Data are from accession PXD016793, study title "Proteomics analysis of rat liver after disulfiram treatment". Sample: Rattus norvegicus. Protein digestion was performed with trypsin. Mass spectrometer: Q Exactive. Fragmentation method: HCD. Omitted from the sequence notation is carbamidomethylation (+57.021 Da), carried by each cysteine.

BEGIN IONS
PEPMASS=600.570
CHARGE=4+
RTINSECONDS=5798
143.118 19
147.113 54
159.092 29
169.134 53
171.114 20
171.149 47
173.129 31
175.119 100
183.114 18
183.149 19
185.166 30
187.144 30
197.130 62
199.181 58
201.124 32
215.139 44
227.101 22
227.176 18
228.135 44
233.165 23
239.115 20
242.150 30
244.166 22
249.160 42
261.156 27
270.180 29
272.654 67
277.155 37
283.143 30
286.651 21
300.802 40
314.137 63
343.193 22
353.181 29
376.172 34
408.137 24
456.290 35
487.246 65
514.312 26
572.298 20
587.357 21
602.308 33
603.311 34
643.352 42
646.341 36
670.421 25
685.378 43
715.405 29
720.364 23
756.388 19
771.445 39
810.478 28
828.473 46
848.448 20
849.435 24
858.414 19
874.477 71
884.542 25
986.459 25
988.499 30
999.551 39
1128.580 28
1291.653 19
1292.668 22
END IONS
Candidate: HTHPVLYLFYEDIKENPKR (near certain)
Modifications: none
Intensity explained: 27%
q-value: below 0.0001
Measured neutral mass: 2398.251 Da
Interpreted peaks:
m/z 175.12: y1
m/z 239.12: b2
m/z 286.65: b5^2
m/z 343.19: b6^2
m/z 376.17: b3
m/z 408.14: YED internal
m/z 514.31: y4
m/z 572.30: b5
m/z 643.35: y5
m/z 646.34: y10^2
m/z 685.38: b6
m/z 771.45: y6
m/z 848.45: b7
m/z 849.44: y13-17^2
m/z 884.54: y7
m/z 999.55: y8
m/z 1128.58: y9
m/z 1291.65: y10